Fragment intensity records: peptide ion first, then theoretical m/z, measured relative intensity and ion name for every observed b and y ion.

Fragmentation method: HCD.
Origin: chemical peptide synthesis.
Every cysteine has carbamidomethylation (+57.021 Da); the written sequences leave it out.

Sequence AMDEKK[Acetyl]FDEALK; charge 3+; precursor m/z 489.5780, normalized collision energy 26
147.113, 5 [y1] | 203.085, 8 [b2] | 260.197, 2 [y2] |
318.112, 1 [b3] | 331.234, 2 [y3] | 460.277, 4 [y4] |
510.790, 8 [y8^2] | 575.304, 17 [y5] | 632.825, 100 [y10^2] |
698.345, 26 [y11^2] | 722.372, 7 [y6] | 892.477, 6 [y7] |
1020.572, 1 [y8]

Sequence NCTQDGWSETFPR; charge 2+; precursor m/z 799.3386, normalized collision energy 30
175.119, 6 [y1] | 272.172, 39 [y2] | 275.081, 64 [b2] |
376.129, 12 [b3] | 419.240, 23 [y3] | 520.288, 25 [y4] |
619.214, 4 [b5] | 649.330, 17 [y5] | 736.362, 79 [y6] |
922.442, 24 [y7] | 979.463, 100 [y8] | 1094.490, 85 [y9] |
1222.549, 45 [y10] | 1323.596, 55 [y11]

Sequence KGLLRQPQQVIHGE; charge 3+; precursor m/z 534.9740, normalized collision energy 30
148.060, 7 [y1] | 186.124, 3 [b2] | 205.082, 20 [y2] |
284.700, 1 [b5^2] | 299.208, 2 [b3] | 342.141, 46 [y3] |
348.729, 4 [b6^2] | 397.256, 2 [b7^2] | 412.292, 2 [b4] |
454.235, 6 [y8^2] | 455.225, 9 [y4] | 461.285, 18 [b8^2] |
525.314, 15 [b9^2] | 554.293, 5 [y5] | 574.849, 37 [b10^2] |
596.315, 9 [y10^2] | 631.391, 44 [b11^2] | 652.857, 17 [y11^2] |
682.352, 5 [y6] | 696.452, 2 [b6] | 699.920, 17 [b12^2] |
709.399, 16 [y12^2] | 728.431, 1 [b13^2] | 737.910, 100 [y13^2] |
907.463, 3 [y8] | 1261.774, 1 [b11]

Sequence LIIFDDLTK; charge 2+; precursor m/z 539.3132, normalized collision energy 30
227.175, 43 [b2] | 248.160, 6 [y2] | 340.259, 4 [b3] |
361.245, 5 [y3] | 426.229, 6 [y7^2] | 476.271, 6 [y4] |
591.298, 12 [y5] | 738.367, 44 [y6] | 851.451, 100 [y7] |
964.535, 7 [y8]

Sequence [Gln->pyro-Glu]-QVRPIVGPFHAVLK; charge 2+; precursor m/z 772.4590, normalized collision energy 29
147.113, 6 [y1] | 260.197, 9 [y2] | 359.265, 9 [y3] |
367.209, 7 [b3] | 430.302, 8 [y4] | 557.811, 52 [b10^2] |
567.361, 3 [y5] | 577.346, 1 [b5] | 589.358, 1 [y11^2] |
593.330, 100 [b11^2] | 642.864, 79 [b12^2] | 676.414, 5 [b6] |
699.406, 33 [b13^2] | 733.436, 3 [b7] | 868.504, 4 [y8] |
967.572, 2 [y9] | 977.557, 13 [b9] | 1114.616, 7 [b10] |
1177.709, 4 [y11] | 1185.653, 7 [b11] | 1284.721, 6 [b12] |
1397.805, 1 [b13]

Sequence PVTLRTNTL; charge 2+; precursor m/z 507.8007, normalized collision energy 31
132.102, 7 [y1] | 197.128, 20 [b2] | 233.150, 3 [y2] |
298.176, 5 [b3] | 391.730, 2 [b7^2] | 442.253, 3 [b8^2] |
567.361, 3 [b5] | 604.341, 6 [y5] | 717.425, 9 [y6] |
782.452, 7 [b7] | 818.473, 100 [y7] | 883.500, 4 [b8] |
917.541, 31 [y8]

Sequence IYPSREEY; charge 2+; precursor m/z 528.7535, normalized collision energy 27
182.081, 7 [y1] | 277.155, 12 [b2] | 390.680, 60 [y6^2] |
472.211, 6 [y7^2] | 683.299, 5 [y5] | 780.352, 100 [y6] |
875.426, 1 [b7] | 943.416, 4 [y7]

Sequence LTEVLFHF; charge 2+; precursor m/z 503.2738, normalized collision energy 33
166.086, 22 [y1] | 215.139, 22 [b2] | 303.145, 100 [y2] |
344.182, 4 [b3] | 450.214, 35 [y3] | 563.298, 32 [y4] |
662.366, 25 [y5] | 791.409, 38 [y6] | 892.456, 28 [y7]

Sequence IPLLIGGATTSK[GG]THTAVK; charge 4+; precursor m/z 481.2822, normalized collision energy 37
147.113, 79 [y1] | 159.113, 28 [y3^2] | 211.144, 98 [b2] |
246.181, 25 [y2] | 317.218, 28 [y3] | 324.228, 100 [b3] |
328.690, 5 [y6^2] | 418.266, 26 [y4] | 437.312, 56 [b4] |
449.759, 13 [y7^2] | 493.275, 42 [y8^2] | 543.799, 34 [y9^2] |
550.396, 7 [b5] | 555.325, 19 [y5] | 607.418, 5 [b6] |
629.841, 6 [y11^2] | 656.373, 52 [y6] | 658.352, 7 [y12^2] |
664.439, 16 [b7] | 686.863, 9 [y13^2] | 985.543, 26 [y8] |
1086.590, 9 [y9] | 1187.638, 5 [y10]

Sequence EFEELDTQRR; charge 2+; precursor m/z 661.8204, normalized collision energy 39
175.119, 100 [y1] | 277.118, 56 [b2] | 331.220, 2 [y2] |
338.180, 11 [y5^2] | 394.722, 28 [y6^2] | 406.161, 19 [b3] |
459.244, 19 [y7^2] | 523.765, 9 [y8^2] | 535.203, 6 [b4] |
560.326, 26 [y4] | 597.299, 30 [y9^2] | 675.353, 9 [y5] |
763.314, 1 [b6] | 788.437, 7 [y6] | 917.480, 2 [y7] |
1046.522, 2 [y8] | 1148.522, 7 [b9]